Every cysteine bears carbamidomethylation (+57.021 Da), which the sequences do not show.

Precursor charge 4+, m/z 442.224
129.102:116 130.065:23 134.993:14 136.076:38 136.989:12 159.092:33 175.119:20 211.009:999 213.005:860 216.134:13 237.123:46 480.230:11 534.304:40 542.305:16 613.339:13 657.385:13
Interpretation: SKTYSWAHRDPVYR, 0.90
Mods: none
Chemical formula: C80H116N24O22
Calculated mass: 1764.8696 Da
Intensity explained: 6%
Cleavages seen: 4 of 13
Neutral mass: 1764.867 Da
Order not shown by the fragments: S1-K2, Y4-D10, P11-Y13
Marked peaks: 175.12 [y1] | 534.30 [y4] | 216.13 [b2] | 159.09 [b3++] | 136.08 [Imm-Y]

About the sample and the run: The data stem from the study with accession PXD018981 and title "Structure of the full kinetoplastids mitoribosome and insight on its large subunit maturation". Species in the dataset: Leishmania tarentolae and Trypanosoma cruzi cruzi. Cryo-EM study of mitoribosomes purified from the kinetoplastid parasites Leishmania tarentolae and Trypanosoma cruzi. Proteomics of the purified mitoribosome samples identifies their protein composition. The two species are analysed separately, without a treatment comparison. Proteolysis: trypsin. MS instrument: Q Exactive.